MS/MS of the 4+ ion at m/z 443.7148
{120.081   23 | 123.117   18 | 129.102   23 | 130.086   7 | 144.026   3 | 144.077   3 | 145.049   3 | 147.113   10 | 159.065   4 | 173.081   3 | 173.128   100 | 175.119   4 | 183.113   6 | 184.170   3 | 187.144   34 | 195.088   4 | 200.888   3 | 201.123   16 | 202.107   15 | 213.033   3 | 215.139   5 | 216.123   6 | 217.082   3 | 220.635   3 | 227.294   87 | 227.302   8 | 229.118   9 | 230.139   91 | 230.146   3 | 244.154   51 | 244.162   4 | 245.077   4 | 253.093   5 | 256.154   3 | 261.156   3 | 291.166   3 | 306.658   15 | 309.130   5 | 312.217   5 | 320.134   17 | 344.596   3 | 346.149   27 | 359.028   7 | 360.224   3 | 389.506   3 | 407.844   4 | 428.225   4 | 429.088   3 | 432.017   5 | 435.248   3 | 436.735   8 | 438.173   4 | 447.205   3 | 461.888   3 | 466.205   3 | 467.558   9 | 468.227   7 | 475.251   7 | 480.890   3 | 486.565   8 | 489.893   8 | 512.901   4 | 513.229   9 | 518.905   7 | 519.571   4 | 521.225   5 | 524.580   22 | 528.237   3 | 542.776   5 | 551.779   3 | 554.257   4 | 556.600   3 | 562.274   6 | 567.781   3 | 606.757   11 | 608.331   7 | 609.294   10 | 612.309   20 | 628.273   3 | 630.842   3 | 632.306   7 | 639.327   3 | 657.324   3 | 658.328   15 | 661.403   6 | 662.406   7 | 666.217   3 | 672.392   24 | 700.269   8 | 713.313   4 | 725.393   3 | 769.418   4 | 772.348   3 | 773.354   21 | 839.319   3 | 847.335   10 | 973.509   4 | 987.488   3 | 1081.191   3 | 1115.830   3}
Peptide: SLNGHEFDFIHDVNK [secure, 99%]
Formula: C79H114N22O25
Monoisotopic mass: 1770.8325 Da
Share of listed intensity explained: 32%
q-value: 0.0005
Protein's organism: Homo sapiens
Precursor neutral mass: 1770.830 Da
Specificity: one end was not made by the enzyme
Annotated peaks: {"120.081": "immonium F", "129.102": "y1-H2O", "130.086": "y1-NH3", "147.113": "y1", "173.128": "a2", "183.113": "b2-H2O", "201.123": "b2", "261.156": "y2", "306.658": "y5++", "309.130": "internal NGH", "360.224": "y3", "428.225": "y7-NH3++", "436.735": "y7++", "438.173": "internal NGHE", "466.205": "internal HDVN", "467.558": "y11+++", "475.251": "y4", "486.565": "y12+++", "524.580": "y13+++", "562.274": "y14+++", "567.781": "y9++", "612.309": "y5", "632.306": "y10++", "725.393": "y6", "987.488": "y8"}

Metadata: The sample analysed here came from Homo sapiens. The digesting enzyme was trypsin. For these measurements the instrument was Orbitrap Exploris 480 and fragmentation was done by HCD.